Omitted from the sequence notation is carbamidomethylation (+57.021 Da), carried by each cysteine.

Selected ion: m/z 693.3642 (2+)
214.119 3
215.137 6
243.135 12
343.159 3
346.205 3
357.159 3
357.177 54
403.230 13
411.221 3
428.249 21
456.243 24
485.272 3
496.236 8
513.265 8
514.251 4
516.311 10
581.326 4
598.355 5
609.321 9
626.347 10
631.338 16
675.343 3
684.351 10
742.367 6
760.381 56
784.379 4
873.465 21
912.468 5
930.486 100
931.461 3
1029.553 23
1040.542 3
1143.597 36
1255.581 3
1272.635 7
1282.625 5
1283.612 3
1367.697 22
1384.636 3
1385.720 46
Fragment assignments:
  214.119 internal NV
  215.137 a2
  243.135 b2
  343.159 internal ENV
  346.205 y3
  357.177 b3
  403.230 y4
  428.249 a4
  456.243 b4
  485.272 a5
  496.236 b5-NH3
  513.265 b5
  516.311 y5
  598.355 a6
  609.321 b6-NH3
  626.347 b6
  631.338 y6
  742.367 y7-H2O
  760.381 y7
  873.465 y8
  912.468 y9-H2O
  930.486 y9
  1029.553 y10
  1143.597 y11
  1272.635 y12
  1385.720 prec
Peptide matches:
- LENVGIEDLGQAK: 99%
Modified residues: none
Molecular formula: C59H100N16O22
Calculated mass: 1384.7198 Da
Precursor mass error: -4.3 ppm
Bond coverage: 10 of 12
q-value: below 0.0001
From protein: Chaperonin GroEL (groEL, B2UKV8)
Taxon: Akkermansia muciniphila

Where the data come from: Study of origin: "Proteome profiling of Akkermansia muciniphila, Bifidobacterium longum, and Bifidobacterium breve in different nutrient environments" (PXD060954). The sample was obtained from Akkermansia muciniphila ATCC BAA-835. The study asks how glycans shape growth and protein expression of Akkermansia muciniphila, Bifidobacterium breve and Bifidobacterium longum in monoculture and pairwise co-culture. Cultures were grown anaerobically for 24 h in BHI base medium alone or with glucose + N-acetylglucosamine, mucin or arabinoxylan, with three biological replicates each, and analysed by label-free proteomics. Sample conditions: strain: ATCC BAA-835; treatment: monoculture; medium: BHI base medium; material: cell pellet; time: 24 h. Digestion was done with trypsin. The instrument in this experiment was timsTOF Pro.